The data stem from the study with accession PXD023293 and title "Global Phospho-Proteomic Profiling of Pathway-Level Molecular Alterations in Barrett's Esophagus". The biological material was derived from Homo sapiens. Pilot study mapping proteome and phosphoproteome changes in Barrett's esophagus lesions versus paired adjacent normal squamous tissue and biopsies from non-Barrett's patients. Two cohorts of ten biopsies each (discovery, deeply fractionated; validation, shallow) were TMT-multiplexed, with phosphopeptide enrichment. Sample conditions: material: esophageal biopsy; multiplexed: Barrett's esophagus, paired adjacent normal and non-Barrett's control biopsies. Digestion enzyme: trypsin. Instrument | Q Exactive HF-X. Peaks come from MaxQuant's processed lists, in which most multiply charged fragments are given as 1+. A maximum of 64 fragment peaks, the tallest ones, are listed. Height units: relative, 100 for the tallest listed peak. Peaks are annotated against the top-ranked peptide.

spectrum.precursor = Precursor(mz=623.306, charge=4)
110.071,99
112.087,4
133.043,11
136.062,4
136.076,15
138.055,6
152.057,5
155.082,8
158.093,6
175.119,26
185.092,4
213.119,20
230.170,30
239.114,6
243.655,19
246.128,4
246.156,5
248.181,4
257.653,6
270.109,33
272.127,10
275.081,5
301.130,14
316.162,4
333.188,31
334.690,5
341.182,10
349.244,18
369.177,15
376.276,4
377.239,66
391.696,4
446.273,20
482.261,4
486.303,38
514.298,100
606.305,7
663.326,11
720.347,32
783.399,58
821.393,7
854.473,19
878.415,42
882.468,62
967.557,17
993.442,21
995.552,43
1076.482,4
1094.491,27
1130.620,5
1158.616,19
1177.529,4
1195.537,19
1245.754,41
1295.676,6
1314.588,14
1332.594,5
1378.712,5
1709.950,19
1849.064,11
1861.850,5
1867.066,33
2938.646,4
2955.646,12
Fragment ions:
ion	m/z
imm H	110.07
imm R-NH3	112.09
imm C(cam)	133.04
imm Y	136.08
PG internal	155.08
y1-NH3	158.09
y1	175.12
whole tag	230.17
HT internal	239.11
y2	246.16
b2++	257.65
PGD internal	270.11
GGC(+57.02) internal	275.08
YH internal	301.13
y3-NH3	316.16
y3	333.19
b4++	334.69
a1	349.24
PGDV internal	369.18
b1	377.24
y4	446.27
PGDVI internal	482.26
a2	486.30
b2	514.30
y5	606.31
y6	663.33
y7	720.35
b5	783.40
y8	821.39
a6	854.47
y9	878.42
b6	882.47
a7	967.56
y10	993.44
b7	995.55
y11-H2O	1076.48
y11	1094.49
a8	1130.62
b8	1158.62
y12-H2O	1177.53
y12	1195.54
b9	1295.68
y13-H2O	1314.59
y13	1332.59
b10-H2O	1378.71
y18-H2O	1861.85
Putative peptide: (+229.16)-FHPGDVIYHTTDGTGGC(+57.02)ISAR
Confidence in the match: 99%
Chemical formula: C105[13C]4H165N30[15N]O34S
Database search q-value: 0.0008
Measured neutral mass: 2489.195 Da
Order not shown by the fragments: P3-G4